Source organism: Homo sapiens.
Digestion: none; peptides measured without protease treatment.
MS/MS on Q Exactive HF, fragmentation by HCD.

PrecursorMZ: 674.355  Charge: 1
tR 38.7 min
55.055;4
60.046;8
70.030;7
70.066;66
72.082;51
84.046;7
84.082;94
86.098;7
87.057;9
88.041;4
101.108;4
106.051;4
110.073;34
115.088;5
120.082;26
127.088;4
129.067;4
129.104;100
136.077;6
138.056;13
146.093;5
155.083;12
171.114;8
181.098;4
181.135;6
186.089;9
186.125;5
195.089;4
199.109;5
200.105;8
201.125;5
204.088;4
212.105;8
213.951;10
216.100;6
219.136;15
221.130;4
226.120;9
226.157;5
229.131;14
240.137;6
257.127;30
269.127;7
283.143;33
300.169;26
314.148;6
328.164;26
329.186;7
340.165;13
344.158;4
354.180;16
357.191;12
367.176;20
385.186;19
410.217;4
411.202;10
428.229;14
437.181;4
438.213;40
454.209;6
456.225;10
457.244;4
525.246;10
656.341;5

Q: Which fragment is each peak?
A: 219.136 [y2], 129.067 [b2], 200.105 [b3], 257.127 [b4], 328.164 [b5], 385.186 [b6], 456.225 [b7], 201.125 [y2-H2O], 329.186 [y4-H2O], 457.244 [y6-H2O], 367.176 [b6-H2O], 438.213 [b7-H2O], 525.246 [b8-H2O], 229.131 [a4], 300.169 [a5], 357.191 [a6], 428.229 [a7], 656.341 [precursor-H2O], 186.089 [internal GAG], 216.100 [internal GAS], 60.046 [S immonium], 86.098 [L/I immonium]

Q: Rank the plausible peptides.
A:
1) AGAGAGASL (prob. 98%)

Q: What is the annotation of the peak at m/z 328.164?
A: m/z 328.164 is assigned as b5, that is, the first 5 residues (AGAGA), charge 1+.

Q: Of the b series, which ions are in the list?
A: b2, b3, b4, b5, b6 and b7.

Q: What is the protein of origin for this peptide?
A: Transcription factor Maf (MAF, O75444), residues 142 to 150.

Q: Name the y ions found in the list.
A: y2.